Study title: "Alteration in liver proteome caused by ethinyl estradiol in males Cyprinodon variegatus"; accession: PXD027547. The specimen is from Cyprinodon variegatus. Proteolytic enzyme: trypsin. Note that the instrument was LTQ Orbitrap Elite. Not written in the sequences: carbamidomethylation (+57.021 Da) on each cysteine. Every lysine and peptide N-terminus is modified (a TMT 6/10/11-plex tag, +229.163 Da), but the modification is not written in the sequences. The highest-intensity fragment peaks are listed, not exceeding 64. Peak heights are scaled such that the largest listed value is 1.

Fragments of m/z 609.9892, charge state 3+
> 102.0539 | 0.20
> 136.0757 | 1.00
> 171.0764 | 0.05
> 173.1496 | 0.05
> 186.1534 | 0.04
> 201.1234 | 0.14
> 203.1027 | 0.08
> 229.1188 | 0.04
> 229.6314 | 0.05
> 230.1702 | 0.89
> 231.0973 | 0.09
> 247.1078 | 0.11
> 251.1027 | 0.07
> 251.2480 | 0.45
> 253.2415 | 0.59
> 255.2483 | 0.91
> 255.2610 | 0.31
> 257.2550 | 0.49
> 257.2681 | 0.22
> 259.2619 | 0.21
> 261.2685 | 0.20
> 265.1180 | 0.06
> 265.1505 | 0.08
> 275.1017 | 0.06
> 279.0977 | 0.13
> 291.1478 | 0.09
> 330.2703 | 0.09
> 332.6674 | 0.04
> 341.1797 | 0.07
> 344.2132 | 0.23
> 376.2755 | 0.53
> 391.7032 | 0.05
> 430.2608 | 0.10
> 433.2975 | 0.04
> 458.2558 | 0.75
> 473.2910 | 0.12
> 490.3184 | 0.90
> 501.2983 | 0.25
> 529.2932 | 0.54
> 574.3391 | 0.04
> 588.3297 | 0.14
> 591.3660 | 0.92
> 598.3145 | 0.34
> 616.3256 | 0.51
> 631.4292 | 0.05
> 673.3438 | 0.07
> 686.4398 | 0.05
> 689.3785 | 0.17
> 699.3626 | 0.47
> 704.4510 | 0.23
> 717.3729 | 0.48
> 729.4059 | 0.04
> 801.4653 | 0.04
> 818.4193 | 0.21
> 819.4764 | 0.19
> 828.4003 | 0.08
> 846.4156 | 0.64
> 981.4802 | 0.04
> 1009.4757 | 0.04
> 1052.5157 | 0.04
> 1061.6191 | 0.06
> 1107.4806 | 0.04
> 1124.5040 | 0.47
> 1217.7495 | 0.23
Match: NNASTEYDLTNK
Match confidence: very high, 99%
Modified residues: only the fixed ones
Formula: C72[13C]8H128N18[15N]2O28
Monoisotopic mass: 1826.9416 Da
Error: +2.3 ppm
Explained intensity: 70%
Cleavages seen: 11 of 11
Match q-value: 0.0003
Residues the ladder does not order: none
Labelled peaks:
- imm E, 102.0539
- imm Y, 136.0757
- internal DL-CO, 201.1234
- internal TE-CO, 203.1027
- internal DL, 229.1188
- tag ion, 230.1702
- internal TE, 231.0973
- internal YD-CO, 251.1027
- internal YD, 279.0977
- b1, 344.2132
- y1, 376.2755
- a2, 430.2608
- b2, 458.2558
- y2-NH3, 473.2910
- y2, 490.3184
- a3, 501.2983
- b3, 529.2932
- y3-NH3, 574.3391
- a4, 588.3297
- y3, 591.3660
- b4-H2O, 598.3145
- b4, 616.3256
- y4-H2O, 686.4398
- a5, 689.3785
- b5-H2O, 699.3626
- y4, 704.4510
- b5, 717.3729
- y5-H2O, 801.4653
- a6, 818.4193
- y5, 819.4764
- b6-H2O, 828.4003
- b6, 846.4156
- a7, 981.4802
- b7, 1009.4757
- b8-NH3, 1107.4806
- b8, 1124.5040